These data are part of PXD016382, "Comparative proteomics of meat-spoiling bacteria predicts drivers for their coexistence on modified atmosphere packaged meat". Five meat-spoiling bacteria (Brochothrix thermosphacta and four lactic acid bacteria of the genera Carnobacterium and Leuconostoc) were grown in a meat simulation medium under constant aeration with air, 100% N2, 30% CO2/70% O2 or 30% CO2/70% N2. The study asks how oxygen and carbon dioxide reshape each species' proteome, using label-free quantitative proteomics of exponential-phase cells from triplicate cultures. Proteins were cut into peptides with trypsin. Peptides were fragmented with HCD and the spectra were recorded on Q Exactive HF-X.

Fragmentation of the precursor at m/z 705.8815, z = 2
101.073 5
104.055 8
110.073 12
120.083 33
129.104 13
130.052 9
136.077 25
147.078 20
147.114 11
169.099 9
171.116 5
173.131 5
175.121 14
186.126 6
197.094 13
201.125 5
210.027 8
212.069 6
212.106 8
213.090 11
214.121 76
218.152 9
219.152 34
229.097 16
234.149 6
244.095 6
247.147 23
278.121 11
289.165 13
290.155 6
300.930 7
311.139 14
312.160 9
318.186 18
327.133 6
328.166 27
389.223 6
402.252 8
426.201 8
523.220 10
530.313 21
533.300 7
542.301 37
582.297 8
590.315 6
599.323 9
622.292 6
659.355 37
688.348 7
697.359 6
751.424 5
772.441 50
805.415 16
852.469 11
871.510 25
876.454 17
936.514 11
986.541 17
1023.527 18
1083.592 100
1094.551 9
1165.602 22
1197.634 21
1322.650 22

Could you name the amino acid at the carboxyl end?
R, arginine.

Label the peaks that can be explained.
175.121 -> y1, 289.165 -> y2, 402.252 -> y3, 530.313 -> y4, 659.355 -> y5, 772.441 -> y6, 871.510 -> y7, 986.541 -> y8, 1083.592 -> y9, 542.301 -> y9^2, 1197.634 -> y10, 599.323 -> y10^2, 214.121 -> b2, 328.166 -> b3, 533.300 -> y9-H2O^2, 590.315 -> y10-H2O^2, 197.094 -> b2-NH3, 311.139 -> b3-NH3, 523.220 -> b5-NH3, 622.292 -> b6-NH3, 186.126 -> a2, 697.359 -> prec-NH3^2, 212.106 -> internal NP, 213.090 -> internal PD, 229.097 -> internal NN, 312.160 -> internal PDV, 327.133 -> internal NPD, 426.201 -> internal NPDV, 101.073 -> Q immonium

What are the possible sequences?
VNNPDVLEQINR (secure, 99%)
Probably co-isolated: FVAAFATQDQVSK/2 at m/z 706.37, with 147.114 -> y1, 234.149 -> y2, 247.147 -> b2, 318.186 -> b3, 389.223 -> b4, 805.415 -> y7, 876.454 -> y8, 1023.527 -> y9, 1165.602 -> y11